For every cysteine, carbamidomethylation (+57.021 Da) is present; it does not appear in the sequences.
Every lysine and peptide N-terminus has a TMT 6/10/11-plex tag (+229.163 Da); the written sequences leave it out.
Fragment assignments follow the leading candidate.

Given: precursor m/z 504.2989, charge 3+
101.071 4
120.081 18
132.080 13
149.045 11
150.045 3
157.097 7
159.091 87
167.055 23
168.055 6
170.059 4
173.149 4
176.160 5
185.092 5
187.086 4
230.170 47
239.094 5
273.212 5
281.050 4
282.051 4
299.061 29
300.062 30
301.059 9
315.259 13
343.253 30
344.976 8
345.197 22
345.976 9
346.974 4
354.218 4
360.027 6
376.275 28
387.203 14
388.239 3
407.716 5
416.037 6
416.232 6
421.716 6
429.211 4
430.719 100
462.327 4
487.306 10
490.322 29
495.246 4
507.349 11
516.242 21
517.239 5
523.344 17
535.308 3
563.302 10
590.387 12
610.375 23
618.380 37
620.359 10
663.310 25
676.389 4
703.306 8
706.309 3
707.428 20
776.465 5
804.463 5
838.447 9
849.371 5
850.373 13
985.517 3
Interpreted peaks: 376.28 = y1 +K, 523.34 = y2 +F, 610.38 = y3 +S, 707.43 = y4 +P, 354.22 = y4^2, 343.25 = b1 +I, 490.32 = b2 +F, 618.38 = b3 +Q, 804.46 = b4 +W, 315.26 = a1, 462.33 = a2, 590.39 = a3, 776.47 = a4, 101.07 = immonium Q, 120.08 = immonium F, 159.09 = immonium W, 230.17 = whole tag
Rank 1: IFQWPSFK (confidence 99%)
Formula: C70[13C]8H113N13[15N]2O15 | Precursor error: -0.1 ppm | Share of listed intensity explained: 43% | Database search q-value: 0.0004 | Species: Bos taurus | Residues whose order the peaks leave open: none

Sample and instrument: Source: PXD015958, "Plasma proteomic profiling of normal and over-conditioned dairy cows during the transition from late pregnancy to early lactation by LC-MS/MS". Source species: Bos taurus. Sample details: strain: Holstein; material: blood plasma. The proteins underwent trypsin digestion. These spectra were measured on Q Exactive Plus.